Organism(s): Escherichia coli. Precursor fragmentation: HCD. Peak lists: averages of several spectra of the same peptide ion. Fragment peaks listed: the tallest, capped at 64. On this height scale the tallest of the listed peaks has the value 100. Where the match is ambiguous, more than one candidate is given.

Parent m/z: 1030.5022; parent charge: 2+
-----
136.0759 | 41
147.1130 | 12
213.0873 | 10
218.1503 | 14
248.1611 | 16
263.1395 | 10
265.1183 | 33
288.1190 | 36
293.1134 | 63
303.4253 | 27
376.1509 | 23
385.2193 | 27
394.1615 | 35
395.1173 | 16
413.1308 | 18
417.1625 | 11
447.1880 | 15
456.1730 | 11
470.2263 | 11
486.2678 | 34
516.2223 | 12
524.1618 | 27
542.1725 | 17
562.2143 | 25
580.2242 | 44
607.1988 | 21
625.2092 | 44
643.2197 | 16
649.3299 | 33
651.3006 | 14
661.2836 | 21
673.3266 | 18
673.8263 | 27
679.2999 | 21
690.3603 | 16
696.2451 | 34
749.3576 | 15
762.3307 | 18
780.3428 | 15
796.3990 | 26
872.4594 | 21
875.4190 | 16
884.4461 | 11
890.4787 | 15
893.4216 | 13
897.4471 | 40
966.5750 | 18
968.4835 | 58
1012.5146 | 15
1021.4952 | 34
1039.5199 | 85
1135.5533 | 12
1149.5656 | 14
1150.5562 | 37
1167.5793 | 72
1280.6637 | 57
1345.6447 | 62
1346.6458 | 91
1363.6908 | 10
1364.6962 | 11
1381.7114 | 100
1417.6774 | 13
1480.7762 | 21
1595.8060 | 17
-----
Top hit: YETADVTLQAATFYTHTK (prob. 0.99)
PTMs: none; Formula: C93H138N22O31; Calculated monoisotopic mass: 2058.9898 Da; Residues whose order the peaks leave open: Y1-E2
Explained peaks: y1 at 147.1130, y2 at 248.1611, y3 at 385.2193, y4 at 486.2678, y5 at 649.3299, y6 at 796.3990, y7 at 897.4471, y8 at 968.4835, y9 at 1039.5199, y10 at 1167.5793, y11 at 1280.6637, y12 at 1381.7114, y13 at 1480.7762, y14 at 1595.8060, y16++ at 884.4461, b2 at 293.1134, b3 at 394.1615, b5 at 580.2242, b6 at 679.2999, b7 at 780.3428, b8 at 893.4216, y10-H2O at 1149.5656, y10-NH3 at 1150.5562, y12-H2O at 1363.6908, y12-NH3 at 1364.6962, b3-H2O at 376.1509, b4-H2O at 447.1880, b5-H2O at 562.2143, b6-H2O at 661.2836, b7-H2O at 762.3307, b8-H2O at 875.4190, a2 at 265.1183, a6 at 651.3006, int TAD at 288.1190, int ETAD at 417.1625, imm(Y) at 136.0759